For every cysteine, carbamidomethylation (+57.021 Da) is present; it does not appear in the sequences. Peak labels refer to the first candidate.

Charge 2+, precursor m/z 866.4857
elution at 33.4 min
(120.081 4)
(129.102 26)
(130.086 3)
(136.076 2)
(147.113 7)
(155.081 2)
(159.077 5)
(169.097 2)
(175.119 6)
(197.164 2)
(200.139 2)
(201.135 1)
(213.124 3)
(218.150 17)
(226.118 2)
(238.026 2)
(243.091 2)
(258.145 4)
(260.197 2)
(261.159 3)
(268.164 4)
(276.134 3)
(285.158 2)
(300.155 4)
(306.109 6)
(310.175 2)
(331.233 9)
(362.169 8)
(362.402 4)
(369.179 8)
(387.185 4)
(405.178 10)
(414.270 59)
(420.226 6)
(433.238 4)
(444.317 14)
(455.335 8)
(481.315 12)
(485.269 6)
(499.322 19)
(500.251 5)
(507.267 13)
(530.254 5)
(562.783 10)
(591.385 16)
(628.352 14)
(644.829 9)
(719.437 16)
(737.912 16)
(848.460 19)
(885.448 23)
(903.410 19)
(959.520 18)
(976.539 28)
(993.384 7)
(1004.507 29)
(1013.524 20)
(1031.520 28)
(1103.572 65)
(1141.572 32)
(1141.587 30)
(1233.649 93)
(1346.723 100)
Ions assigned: 1346.723 [y11], 1233.649 [y10], 1141.587 [b10], 976.539 [y8], 129.102 [y1-H2O], 1013.524 [b9], 499.322 [b5], 959.520 [y8-NH3], 218.150 [y2], 737.912 [y12^2], 591.385 [y5], 719.437 [y6], 444.317 [y4], 507.267 [b9^2], 481.315 [b5-H2O], 562.783 [b10-NH3^2], 644.829 [b11^2], 331.233 [y3], 147.113 [y1], 159.077 [b2], 258.145 [b3], 120.081 [imm. F], 130.086 [y1-NH3], 261.159 [internal-FL], 276.134 [internal-QF], 200.139 [y2-H2O]
Matches:
1. SAVKLEQEQQFLIAK | 99%
Molecular formula: C78H130N20O24
Precursor mass error: +0.1 ppm
Bond coverage: 11 of 14
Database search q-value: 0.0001
Precursor neutral mass: 1730.957 Da
Order not fixed by the main ion series: S1-A2, E6-Q7, E8-Q9

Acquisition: The sample is from Chlamydomonas reinhardtii. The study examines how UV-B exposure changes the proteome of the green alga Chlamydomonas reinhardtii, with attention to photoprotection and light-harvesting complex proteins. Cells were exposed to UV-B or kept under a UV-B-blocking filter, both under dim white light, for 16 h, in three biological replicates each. Conditions of this sample: material: cells, membrane-enriched pellet; treatment: UV-B; time: 16 h; medium: High Salt Medium. Enzymatic digestion was performed using trypsin. Spectra from Q Exactive HF.